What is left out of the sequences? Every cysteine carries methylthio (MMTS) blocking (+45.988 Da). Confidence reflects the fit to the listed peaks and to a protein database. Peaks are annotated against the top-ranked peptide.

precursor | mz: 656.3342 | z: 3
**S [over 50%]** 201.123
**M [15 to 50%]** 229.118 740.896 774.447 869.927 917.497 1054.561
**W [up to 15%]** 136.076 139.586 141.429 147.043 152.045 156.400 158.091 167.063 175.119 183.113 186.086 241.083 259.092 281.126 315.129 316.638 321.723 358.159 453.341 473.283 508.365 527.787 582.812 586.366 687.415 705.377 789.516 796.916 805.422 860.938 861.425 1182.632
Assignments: 158.09 y1-17 | 175.12 y1 | 186.09 int AN | 201.12 a2 | 229.12 b2 | 241.08 int EE-18 | 259.09 int EE | 281.13 int HE(+14.02) | 315.13 int EAN | 358.16 b3 | 473.28 y4 | 527.79 y9^2 | 582.81 y10-18^2 | 586.37 y5 | 687.42 y6 | 705.38 y12^2 | 740.90 y13^2 | 774.45 y7 | 805.42 y14^2 | 860.94 y15-18^2 | 861.43 y15-17^2 | 917.50 y8 | 1054.56 y9 | 1182.63 y10
Ranked matches: {"DLEEANIQHE(+14.02)STLANLR": 0.90}
Chemical formula: C82H135N25O31
Calculated mass: 1965.9756 Da
Precursor mass error: +2.6 ppm
Share of listed intensity explained: 79%
Backbone bonds with an ion: 12 of 16
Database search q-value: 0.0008
Stretches of unproven order: D1-L2, N6-I7, A14-L16

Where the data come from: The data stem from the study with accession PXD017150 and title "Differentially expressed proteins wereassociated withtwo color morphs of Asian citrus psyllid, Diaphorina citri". The sample is from Diaphorina citri. The study compares protein profiles of blue and non-blue (gray and yellow) color morphs of the Asian citrus psyllid, which differ in flight capacity and in how efficiently they transmit the Huanglongbing-associated bacterium. It also asks how infection with that bacterium changes the abundance of immunity-related proteins in each morph. Digest: trypsin. Instrument = Q Exactive.